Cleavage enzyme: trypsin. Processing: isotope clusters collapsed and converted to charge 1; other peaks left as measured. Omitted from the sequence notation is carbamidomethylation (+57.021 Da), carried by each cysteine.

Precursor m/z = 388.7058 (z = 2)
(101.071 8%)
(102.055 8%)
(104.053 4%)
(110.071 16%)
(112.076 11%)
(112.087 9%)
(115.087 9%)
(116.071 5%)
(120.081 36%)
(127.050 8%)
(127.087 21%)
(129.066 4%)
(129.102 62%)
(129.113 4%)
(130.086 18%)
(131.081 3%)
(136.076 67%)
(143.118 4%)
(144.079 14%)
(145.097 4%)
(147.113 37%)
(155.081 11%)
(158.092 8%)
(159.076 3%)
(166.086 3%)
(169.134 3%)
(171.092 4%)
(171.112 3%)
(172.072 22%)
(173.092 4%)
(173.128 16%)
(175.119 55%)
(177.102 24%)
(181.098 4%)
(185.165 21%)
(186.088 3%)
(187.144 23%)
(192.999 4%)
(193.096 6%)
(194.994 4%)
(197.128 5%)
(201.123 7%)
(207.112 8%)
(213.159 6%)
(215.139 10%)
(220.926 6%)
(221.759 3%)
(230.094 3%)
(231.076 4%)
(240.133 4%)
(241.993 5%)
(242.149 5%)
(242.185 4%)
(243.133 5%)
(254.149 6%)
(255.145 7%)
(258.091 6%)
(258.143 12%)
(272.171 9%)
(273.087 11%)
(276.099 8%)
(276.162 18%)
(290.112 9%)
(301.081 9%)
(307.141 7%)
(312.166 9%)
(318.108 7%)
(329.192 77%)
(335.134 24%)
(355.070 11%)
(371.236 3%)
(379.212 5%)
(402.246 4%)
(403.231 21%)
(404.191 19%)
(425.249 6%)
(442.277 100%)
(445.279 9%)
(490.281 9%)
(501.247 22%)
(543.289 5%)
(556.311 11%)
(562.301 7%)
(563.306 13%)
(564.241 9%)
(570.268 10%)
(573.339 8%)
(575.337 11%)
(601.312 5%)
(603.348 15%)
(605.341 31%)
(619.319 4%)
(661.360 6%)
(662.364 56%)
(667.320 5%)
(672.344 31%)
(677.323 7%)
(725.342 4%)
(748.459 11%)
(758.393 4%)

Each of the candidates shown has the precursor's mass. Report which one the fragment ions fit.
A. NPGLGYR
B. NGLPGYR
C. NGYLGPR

Choose C, NGYLGPR. Compare the matched b and y ions: 2 for A, 4 for B and 8 for C.

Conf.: 0.99
Marked peaks:
112.087: immonium R-NH3
129.113: immonium R
136.076: immonium Y
144.079: a2
158.092: y1-NH3
172.072: b2
175.119: y1
255.145: y2-NH3
272.171: y2
307.141: a3
312.166: y3-NH3
318.108: b3-NH3
329.192: y3
335.134: b3
425.249: y4-NH3
442.277: y4
605.341: y5
662.364: y6